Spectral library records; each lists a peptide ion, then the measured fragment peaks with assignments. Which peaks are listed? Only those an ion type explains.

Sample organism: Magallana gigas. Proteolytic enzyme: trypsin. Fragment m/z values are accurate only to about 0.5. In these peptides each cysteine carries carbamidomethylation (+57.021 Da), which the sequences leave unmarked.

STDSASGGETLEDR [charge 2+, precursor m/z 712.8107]
286.19 (0.05) "b3-H2O"
290.25 (0.09) "y2"
304.19 (0.04) "b3"
373.22 (0.05) "b4-H2O"
391.17 (0.08) "b4"
419.23 (0.19) "y3"
444.23 (0.10) "b5-H2O"
462.24 (0.11) "b5"
531.20 (0.09) "b6-H2O"
532.32 (0.11) "y4"
549.20 (0.11) "b6"
588.27 (0.07) "b7-H2O"
606.21 (0.05) "b7"
618.87 (0.18) "y12^2+"
633.34 (0.28) "y5"
634.39 (0.07) "y5 isotope"
645.33 (0.03) "b8-H2O"
669.46 (0.10) "y13^2+"
703.97 (1.00) "precursor-H2O^2+"
762.54 (0.12) "y6"
774.37 (0.05) "b9-H2O"
792.34 (0.14) "b9"
793.38 (0.05) "b9 isotope"
819.42 (0.36) "y7"
820.42 (0.08) "y7 isotope"
875.37 (0.04) "b10-H2O"
876.39 (0.71) "y8"
877.38 (0.23) "y8 isotope"
893.48 (0.06) "b10"
945.40 (0.07) "y9-H2O"
963.42 (0.99) "y9"
964.49 (0.37) "y9 isotope"
988.44 (0.05) "b11-H2O"
1034.42 (0.18) "y10"
1035.53 (0.09) "y10 isotope"
1103.42 (0.04) "y11-H2O"
1117.49 (0.05) "b12-H2O"
1121.50 (0.09) "y11"
1122.56 (0.05) "y11 isotope"
1135.43 (0.05) "b12"
1136.48 (0.04) "b12 isotope"
1236.50 (0.04) "y12"
1237.51 (0.04) "y12 isotope"
Confidence in the match: very strong